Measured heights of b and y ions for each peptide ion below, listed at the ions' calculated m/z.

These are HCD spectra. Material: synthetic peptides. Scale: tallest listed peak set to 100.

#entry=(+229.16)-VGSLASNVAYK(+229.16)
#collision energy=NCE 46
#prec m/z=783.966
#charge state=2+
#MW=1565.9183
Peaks
329.239 48 "b1"
376.276 81 "y1"
386.260 41 "b2"
473.292 100 "b3"
539.339 29 "y2"
586.376 58 "b4"
610.376 25 "y3"
657.413 40 "b5"
744.445 28 "b6"
858.488 47 "b7"
910.520 8 "y6"
957.557 10 "b8"
END

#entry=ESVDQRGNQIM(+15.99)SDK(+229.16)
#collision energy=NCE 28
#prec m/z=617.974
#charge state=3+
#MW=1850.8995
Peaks
217.082 11 "b2"
363.189 29 "y4^2+"
376.276 24 "y1"
419.731 21 "y5^2+"
443.704 5 "b8^2+"
483.760 3 "y6^2+"
491.303 26 "y2"
507.734 32 "b9^2+"
564.276 13 "b10^2+"
569.292 5 "y8^2+"
578.335 100 "y3"
637.793 5 "b11^2+"
647.343 8 "y9^2+"
711.372 26 "y10^2+"
715.337 3 "b6"
725.370 87 "y4"
768.885 47 "y11^2+"
818.420 16 "y12^2+"
838.454 11 "y5"
861.936 8 "y13^2+"
886.401 5 "b8"
1014.460 13 "b9"
1127.544 5 "b10"
END

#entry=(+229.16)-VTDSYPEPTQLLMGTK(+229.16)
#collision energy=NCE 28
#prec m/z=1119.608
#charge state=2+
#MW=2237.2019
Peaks
329.239 29 "b1"
376.276 20 "y1"
430.286 11 "b2"
477.323 9 "y2"
534.345 38 "y3"
545.313 88 "b3"
632.345 30 "b4"
665.385 25 "y4"
722.408 9 "y11^2+"
778.469 16 "y5"
795.409 100 "b5"
803.939 4 "y12^2+"
891.553 10 "y6"
892.461 3 "b6"
955.493 3 "y15^2+"
1019.612 4 "y7"
1021.504 38 "b7"
1217.713 35 "y9"
1347.663 4 "b10"
1443.808 75 "y11"
1460.747 6 "b11"
1573.831 9 "b12"
1606.871 5 "y12"
1693.903 18 "y13"
1704.872 5 "b13"
1909.978 4 "y15"
END